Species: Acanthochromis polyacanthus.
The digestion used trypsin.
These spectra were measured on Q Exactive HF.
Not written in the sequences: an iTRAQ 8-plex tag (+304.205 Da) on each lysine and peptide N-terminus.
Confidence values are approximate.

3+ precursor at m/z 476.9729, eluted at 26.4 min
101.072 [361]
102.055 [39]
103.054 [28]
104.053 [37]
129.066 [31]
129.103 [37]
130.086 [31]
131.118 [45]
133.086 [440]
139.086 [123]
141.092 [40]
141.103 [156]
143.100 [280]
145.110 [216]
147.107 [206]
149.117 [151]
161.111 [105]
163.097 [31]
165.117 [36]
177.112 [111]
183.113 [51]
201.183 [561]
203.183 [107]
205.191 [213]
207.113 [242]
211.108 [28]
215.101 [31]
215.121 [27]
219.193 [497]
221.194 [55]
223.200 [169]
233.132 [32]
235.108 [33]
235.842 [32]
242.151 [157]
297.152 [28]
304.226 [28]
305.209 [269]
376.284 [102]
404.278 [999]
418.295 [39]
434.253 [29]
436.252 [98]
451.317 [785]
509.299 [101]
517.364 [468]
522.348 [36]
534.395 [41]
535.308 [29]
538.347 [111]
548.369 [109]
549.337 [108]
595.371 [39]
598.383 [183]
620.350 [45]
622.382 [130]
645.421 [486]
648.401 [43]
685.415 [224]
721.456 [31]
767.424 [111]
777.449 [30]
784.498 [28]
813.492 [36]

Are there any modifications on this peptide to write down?
Nope.

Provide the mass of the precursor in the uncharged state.
Subtract 1.00728 from the m/z and multiply the result by 3: 1427.897 Da.

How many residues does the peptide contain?
Length: 7 residues.

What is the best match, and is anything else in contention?
VLQVSFK
How sure: secure

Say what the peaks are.
101.072 [immonium Q], 305.209 [tag ion], 376.284 [a1], 404.278 [b1], 451.317 [y1], 517.364 [b2], 598.383 [y2], 645.421 [b3], 685.415 [y3]

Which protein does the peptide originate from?
ELAV-like protein (A0A3Q1FH11), residues 397 to 403; it is shared, with other genes numbering 8.